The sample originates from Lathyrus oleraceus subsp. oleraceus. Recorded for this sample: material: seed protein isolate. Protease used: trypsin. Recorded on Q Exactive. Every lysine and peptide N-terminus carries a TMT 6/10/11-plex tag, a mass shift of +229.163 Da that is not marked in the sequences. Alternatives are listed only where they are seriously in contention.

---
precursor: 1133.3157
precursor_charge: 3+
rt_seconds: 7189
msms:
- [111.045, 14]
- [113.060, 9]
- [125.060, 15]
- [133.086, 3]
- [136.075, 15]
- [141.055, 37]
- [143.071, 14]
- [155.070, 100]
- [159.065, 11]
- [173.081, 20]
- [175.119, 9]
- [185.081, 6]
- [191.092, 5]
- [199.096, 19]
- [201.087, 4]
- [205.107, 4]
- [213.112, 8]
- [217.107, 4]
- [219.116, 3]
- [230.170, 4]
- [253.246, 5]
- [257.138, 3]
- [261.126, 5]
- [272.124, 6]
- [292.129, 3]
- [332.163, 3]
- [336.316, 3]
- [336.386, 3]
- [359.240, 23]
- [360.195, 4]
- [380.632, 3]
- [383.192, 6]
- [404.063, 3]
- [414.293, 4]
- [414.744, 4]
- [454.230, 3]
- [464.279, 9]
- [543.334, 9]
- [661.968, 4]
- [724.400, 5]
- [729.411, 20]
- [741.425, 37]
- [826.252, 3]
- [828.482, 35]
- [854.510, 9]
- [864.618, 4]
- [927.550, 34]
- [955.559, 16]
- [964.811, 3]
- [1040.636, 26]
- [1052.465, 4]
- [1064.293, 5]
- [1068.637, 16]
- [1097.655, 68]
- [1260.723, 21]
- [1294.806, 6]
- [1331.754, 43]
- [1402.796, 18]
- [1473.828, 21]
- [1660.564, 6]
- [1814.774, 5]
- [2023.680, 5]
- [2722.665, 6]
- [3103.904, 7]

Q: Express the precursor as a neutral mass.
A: Computed: 3396.925 Da. Method: (m/z − 1.00728) × 3.

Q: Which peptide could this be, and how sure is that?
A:
1. ALEWVVLGYAAAAEAIM(+15.99)VLLLTIPGLDALR - confident, 99%

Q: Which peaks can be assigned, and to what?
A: 175.119 y1, 359.240 y3, 741.425 y7, 854.510 y8, 955.559 y9, 1068.637 y10, 1294.806 y12, 414.293 b2, 543.334 b3, 729.411 b4, 828.482 b5, 927.550 b6, 1040.636 b7, 1097.655 b8, 1260.723 b9, 1331.754 b10, 1402.796 b11, 1473.828 b12, 724.400 y7-NH3, 201.087 internal AE, 261.126 internal IM(+15.99), 272.124 internal AAE, 292.129 internal GYA, 332.163 internal AIM(+15.99), 360.195 internal IM(+15.99)V, 383.192 internal PGLD, 454.230 internal PGLDA, 136.075 Imm-Y, 230.170 cleaved tag

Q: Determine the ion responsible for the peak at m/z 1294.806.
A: m/z 1294.806 is identified as y12, representing the last 12 residues (LLLTIPGLDALR), charge 1+.

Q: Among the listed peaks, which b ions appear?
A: b2, b3, b4, b5, b6, b7, b8, b9, b10, b11 and b12.